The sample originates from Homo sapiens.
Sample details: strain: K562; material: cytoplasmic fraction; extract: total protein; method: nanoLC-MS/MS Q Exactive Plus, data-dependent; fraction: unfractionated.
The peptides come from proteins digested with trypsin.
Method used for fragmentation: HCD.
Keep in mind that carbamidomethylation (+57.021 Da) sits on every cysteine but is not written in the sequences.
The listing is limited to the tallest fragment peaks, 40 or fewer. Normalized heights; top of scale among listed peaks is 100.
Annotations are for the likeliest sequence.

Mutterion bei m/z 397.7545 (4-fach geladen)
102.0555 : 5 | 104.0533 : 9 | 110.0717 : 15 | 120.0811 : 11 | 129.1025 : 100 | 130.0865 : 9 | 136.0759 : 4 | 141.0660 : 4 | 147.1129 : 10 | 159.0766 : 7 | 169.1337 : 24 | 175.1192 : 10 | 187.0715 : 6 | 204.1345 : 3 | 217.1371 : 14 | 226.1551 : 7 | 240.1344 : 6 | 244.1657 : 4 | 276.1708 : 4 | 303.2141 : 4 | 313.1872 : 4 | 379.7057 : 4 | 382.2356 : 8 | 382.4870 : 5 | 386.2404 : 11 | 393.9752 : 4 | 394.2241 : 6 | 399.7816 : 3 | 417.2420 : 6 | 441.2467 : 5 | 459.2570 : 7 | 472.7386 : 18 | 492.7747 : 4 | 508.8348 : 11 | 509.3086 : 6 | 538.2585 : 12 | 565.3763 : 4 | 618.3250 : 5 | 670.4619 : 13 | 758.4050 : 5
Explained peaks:
147.1129	y1 +K
204.1345	y2 +G
670.4619	y6
399.7816	y7^2 +K
508.8348	y9^2 +AF
565.3763	y10^2 +L
459.2570	b4
129.1025	y1-H2O
130.0865	y1-NH3
240.1344	b2-NH3
120.0811	b2-H2O^2
441.2467	b4-H2O
313.1872	b6-H2O^2
Candidate peptides: {"KQTTLAFKPIKKGK": "highly likely"}
Formula: C74H130N20O18 | Error: +1.1 ppm | Intensity explained: 47% | From protein: DNA topoisomerase 2-alpha (TOP2A, P11388) | Residues the ladder does not order: K1-T4, A6-F7, P9-K12